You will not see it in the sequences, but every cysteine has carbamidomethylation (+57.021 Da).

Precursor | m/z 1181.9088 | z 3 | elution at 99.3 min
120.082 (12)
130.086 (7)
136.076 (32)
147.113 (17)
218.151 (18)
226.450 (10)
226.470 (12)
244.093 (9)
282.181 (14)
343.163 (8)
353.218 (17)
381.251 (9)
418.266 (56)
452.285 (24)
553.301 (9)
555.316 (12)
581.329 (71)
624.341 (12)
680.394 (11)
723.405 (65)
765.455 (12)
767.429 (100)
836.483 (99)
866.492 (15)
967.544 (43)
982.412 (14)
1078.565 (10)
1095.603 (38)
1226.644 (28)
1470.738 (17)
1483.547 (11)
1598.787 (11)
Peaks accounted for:
m/z 767.429: y7+
m/z 836.483: b9+
m/z 581.329: y5+
m/z 723.405: b8+
m/z 418.266: y4+
m/z 967.544: y9+
m/z 1095.603: y10+
m/z 136.076: immonium Y
m/z 1226.644: y11+
m/z 452.285: b5+
m/z 218.151: y2+
m/z 353.218: b4+
m/z 147.113: y1+
m/z 866.492: y8+
m/z 282.181: b3+
m/z 120.082: immonium F
m/z 624.341: b7+
m/z 680.394: y6+
m/z 1078.565: y10-NH3+
m/z 381.251: int PIAV
m/z 553.301: int PIAVGD
m/z 244.093: int QD
m/z 343.163: int AVGD
m/z 130.086: y1-NH3+
Plausible peptides:
  APIAVGDVIPDGTVSYFDEQDQMQTVSVYSLAK, firm
Modifications: none; Elemental formula: C157H243N37O54S; Calculated monoisotopic mass: 3542.7127 Da; Error: -2.3 ppm; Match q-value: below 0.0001; Protein's organism: Solanum lycopersicum; Neutral mass: 3542.705 Da

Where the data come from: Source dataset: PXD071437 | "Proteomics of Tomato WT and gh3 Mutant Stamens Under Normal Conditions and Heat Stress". This one is from Solanum lycopersicum. Proteomes of tomato Micro-Tom wild type and gh3 mutant stamens are compared. Stamens from 10 mm buds were sampled under normal conditions and after 5 days of heat stress. The design tests genotype and heat effects. The sample: strain: Micro-Tom; material: stamens from 10 mm floral buds. The digestion used trypsin. Instrument used: Q Exactive.